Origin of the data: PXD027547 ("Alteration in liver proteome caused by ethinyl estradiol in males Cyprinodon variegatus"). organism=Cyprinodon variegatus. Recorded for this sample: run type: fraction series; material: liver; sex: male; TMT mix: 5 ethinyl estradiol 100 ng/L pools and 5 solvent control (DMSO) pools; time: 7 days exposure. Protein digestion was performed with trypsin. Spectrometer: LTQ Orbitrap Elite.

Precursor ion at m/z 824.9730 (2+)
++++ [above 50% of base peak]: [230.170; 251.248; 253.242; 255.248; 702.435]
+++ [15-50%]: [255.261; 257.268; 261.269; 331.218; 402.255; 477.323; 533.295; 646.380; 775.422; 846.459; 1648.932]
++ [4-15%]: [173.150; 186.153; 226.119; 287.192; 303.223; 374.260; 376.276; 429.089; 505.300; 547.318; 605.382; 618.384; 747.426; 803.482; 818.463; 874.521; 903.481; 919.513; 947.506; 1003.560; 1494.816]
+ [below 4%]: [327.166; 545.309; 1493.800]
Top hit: (tmt)-TAMLEATPQTK(tmt) (confidence 0.99)
Explained intensity: 54%; Bond coverage: 10 of 10; Order not shown by the fragments: none
Fragment matches: 702.435 -> y4 | 230.170 -> intact tag | 775.422 -> b5 | 533.295 -> b3 | 402.255 -> b2 | 846.459 -> b6 | 331.218 -> b1 | 1648.932 -> prec | 646.380 -> b4 | 477.323 -> y2 | 947.506 -> b7 | 376.276 -> y1 | 303.223 -> a1 | 505.300 -> a3 | 803.482 -> y5 | 374.260 -> a2 | 747.426 -> a5 | 874.521 -> y6 | 919.513 -> a7 | 1003.560 -> y7 | 618.384 -> a4 | 226.119 -> internal PQ | 605.382 -> y3 | 818.463 -> a6 | 327.166 -> internal TPQ